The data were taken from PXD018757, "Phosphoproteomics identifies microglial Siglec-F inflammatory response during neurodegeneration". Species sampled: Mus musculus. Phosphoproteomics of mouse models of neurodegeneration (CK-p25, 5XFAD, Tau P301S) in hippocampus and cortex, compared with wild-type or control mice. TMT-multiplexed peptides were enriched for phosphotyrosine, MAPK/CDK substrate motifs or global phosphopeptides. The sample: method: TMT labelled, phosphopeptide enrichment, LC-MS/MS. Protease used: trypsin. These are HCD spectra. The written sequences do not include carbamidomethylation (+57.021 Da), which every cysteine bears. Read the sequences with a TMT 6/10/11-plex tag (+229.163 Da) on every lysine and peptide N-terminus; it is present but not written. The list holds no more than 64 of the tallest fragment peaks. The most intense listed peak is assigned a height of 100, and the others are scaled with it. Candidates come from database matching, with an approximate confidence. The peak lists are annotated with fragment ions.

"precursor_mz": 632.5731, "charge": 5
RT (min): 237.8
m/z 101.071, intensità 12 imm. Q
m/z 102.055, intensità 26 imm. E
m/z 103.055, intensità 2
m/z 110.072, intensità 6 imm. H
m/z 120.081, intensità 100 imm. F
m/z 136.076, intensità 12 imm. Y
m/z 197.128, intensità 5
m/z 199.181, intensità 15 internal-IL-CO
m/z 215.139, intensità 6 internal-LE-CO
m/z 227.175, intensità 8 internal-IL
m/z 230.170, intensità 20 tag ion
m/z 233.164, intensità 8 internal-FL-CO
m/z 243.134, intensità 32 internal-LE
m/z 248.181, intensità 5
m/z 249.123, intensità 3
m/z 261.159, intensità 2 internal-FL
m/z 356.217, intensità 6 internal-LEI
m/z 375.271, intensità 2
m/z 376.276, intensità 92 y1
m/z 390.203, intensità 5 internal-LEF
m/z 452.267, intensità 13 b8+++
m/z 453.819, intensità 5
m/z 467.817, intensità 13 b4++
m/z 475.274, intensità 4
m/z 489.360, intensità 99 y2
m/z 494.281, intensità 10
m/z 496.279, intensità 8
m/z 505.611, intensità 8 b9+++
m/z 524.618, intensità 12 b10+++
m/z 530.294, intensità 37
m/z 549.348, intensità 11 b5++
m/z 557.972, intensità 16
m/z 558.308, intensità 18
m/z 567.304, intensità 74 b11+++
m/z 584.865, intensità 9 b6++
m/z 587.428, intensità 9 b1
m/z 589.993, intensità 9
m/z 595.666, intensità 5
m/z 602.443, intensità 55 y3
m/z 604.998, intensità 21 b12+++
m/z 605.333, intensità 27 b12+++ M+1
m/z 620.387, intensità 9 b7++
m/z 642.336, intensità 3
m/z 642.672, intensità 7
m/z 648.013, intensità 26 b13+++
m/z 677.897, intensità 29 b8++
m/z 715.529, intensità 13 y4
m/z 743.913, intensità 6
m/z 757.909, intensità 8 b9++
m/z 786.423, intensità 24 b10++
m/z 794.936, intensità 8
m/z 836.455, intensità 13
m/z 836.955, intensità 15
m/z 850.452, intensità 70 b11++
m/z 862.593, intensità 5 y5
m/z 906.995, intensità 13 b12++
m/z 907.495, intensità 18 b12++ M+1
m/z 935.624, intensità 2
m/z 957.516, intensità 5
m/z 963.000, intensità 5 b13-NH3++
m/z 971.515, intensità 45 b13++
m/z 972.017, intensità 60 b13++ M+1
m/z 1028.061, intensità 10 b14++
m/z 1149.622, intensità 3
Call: KPLHYAADCGQLEILEFLLLK, high
Formula: C139[13C]12H243N30[15N]3O37S
Theoretical neutral mass: 3157.8182 Da
Precursor error: +3.5 ppm
Bonds covered: 17 of 20
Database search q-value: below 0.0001
Neutral mass: 3157.829 Da